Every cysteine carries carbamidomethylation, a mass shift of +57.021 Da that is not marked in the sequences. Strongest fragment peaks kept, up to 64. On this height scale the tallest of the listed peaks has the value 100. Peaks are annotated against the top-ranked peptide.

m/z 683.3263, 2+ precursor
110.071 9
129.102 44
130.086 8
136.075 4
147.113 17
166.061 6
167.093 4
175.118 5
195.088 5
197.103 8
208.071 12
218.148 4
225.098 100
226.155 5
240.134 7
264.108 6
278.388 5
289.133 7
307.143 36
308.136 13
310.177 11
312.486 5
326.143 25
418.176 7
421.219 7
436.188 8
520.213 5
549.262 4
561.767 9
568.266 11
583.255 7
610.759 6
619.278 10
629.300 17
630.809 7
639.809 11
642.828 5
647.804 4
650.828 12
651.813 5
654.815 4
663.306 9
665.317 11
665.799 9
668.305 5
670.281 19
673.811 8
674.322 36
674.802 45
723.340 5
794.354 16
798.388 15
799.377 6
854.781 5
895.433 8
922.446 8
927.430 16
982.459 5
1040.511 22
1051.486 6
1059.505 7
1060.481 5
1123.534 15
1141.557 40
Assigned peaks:
147.113 y1
307.143 y2
436.188 y3
583.255 y4
670.281 y5
798.388 y6
927.430 y7
1040.511 y8
1141.557 y9
639.809 y10++
225.098 b2
326.143 b3
568.266 b5
1059.505 b9
129.102 y1-H2O
130.086 y1-NH3
289.133 y2-H2O
418.176 y3-H2O
1123.534 y9-H2O
630.809 y10-H2O++
308.136 b3-H2O
421.219 b4-H2O
197.103 a2
674.322 p-H2O++
674.802 p-NH3++
110.071 imm H
Call: SHTLEKSFECK
Estimated confidence: 0.99
Modifications: only the fixed ones | Elemental formula: C58H92N16O20S | Monoisotopic mass: 1364.6395 Da | Bond coverage: 10 of 10

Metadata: Conditions of this sample: run type: standard. Dissociation method: HCD. Sample: chemically synthesised peptides.